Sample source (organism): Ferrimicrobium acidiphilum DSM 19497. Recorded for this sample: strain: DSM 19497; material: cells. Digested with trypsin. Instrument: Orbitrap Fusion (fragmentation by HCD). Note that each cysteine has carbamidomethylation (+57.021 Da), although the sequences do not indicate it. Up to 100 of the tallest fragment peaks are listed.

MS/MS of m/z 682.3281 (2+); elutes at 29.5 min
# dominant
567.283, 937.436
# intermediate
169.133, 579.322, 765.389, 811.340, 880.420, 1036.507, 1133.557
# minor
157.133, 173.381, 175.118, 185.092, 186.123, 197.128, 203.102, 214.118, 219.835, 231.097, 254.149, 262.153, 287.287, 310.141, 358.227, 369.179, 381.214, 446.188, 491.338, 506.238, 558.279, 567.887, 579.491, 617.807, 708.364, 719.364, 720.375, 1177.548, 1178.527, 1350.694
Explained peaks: 175.118 (y1+) | 262.153 (y2+) | 579.322 (y5+) | 708.364 (y6+) | 765.389 (y7+) | 880.420 (y8+) | 937.436 (y9+) | 1036.507 (y10+) | 1133.557 (y11+) | 567.283 (y11++) | 617.807 (y12++) | 231.097 (b2+) | 558.279 (y11-H2O++) | 310.141 (b3-H2O+) | 203.102 (a2+) | 169.133 (internal PV-CO) | 197.128 (internal PV) | 254.149 (internal PVG) | 369.179 (internal PVGD)
Top candidate: ETPVGDGEAFVSR, firm, 99%
Chemical formula: C58H90N16O22
Matched intensity: 82%
Cleavages seen: 10 of 12
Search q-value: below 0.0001
From protein: Carboxylic ester hydrolase (pnbA, A0A0D8FW75)
Taxon: Ferrimicrobium acidiphilum
Order taken from the database: A9-V11